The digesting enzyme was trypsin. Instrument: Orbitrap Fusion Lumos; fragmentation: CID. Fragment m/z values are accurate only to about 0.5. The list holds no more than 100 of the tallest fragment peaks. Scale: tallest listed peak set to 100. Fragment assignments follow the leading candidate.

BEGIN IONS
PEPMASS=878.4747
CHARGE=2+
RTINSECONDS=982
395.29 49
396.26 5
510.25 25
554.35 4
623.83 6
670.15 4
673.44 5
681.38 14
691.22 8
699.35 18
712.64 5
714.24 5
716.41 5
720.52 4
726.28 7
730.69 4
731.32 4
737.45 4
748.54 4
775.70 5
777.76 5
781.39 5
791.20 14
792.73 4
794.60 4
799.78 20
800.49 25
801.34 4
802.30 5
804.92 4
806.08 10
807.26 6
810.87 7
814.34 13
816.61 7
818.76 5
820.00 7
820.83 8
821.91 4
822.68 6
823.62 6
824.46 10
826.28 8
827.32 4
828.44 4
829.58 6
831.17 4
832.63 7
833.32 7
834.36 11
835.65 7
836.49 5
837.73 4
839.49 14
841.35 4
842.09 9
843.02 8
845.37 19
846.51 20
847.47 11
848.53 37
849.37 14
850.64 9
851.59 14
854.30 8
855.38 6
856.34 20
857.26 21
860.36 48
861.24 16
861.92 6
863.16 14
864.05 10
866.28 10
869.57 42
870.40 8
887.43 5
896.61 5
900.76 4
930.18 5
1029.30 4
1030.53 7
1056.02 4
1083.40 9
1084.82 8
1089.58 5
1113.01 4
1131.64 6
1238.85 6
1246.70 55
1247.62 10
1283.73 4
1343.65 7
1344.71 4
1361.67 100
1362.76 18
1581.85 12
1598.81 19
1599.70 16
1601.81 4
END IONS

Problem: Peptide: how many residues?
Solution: It has 11 residues.

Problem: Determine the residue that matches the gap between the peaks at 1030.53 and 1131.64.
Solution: Taking the difference yields 101.11, in agreement with threonine (T), residue mass 101.05.

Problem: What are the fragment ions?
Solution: b(8) at 1361.67, b(7) at 1246.70, y(3) at 395.29, p-H2O 2+ at 869.57, y(4) at 510.25, y(10) 2+ at 699.35, b(8) 13C at 1362.76, b(8) 2+ at 681.38, b(10) at 1581.85, b(7) 13C at 1247.62, y(7) at 1083.40, b(8)-H2O at 1343.65, y(6) at 726.28, b(5) at 1030.53, b(6) at 1131.64, y(3) 13C at 396.26, b(4) at 673.44, y(9) at 1283.73

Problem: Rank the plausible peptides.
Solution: [TMT6plex]-ENSLK[TMT6plex]TDDYGR, probability 99%